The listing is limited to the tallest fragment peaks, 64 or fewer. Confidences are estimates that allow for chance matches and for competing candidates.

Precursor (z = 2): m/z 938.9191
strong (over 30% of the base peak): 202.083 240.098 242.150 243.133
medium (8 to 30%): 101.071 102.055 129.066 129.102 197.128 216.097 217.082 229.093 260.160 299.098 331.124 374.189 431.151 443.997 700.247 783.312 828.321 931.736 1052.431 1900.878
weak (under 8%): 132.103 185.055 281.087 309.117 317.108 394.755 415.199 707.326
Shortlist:
  NSDNTGQQTNLNNSEQI - good, 90%
Formula: C72H117N25O34
Calculated mass: 1875.8195 Da
Precursor error: +2.2 ppm
Cleavages seen: 5 of 16
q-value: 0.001
Protein match: DUF4349 domain-containing protein (FUT82_05665, A0A0B7GXD1)
Position in protein: 291-307
Order taken from the database: N1-S2, T5-E15
Explained peaks:
132.103  y1+
260.160  y2+
202.083  b2+
317.108  b3+
431.151  b4+
242.150  y2-H2O+
243.133  y2-NH3+
185.055  b2-NH3+
299.098  b3-H2O+
700.247  b7-NH3+
828.321  b8-NH3+
331.124  int. DNT
101.071  Q immonium
102.055  E immonium

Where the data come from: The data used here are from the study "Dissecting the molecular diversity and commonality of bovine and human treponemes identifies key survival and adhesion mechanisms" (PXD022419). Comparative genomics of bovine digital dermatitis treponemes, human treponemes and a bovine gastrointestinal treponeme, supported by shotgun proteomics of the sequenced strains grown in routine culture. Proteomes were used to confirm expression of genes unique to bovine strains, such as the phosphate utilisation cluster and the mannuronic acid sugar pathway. Sample conditions: material: cell pellet. Enzyme used for proteolysis: trypsin. The instrument used was Q Exactive.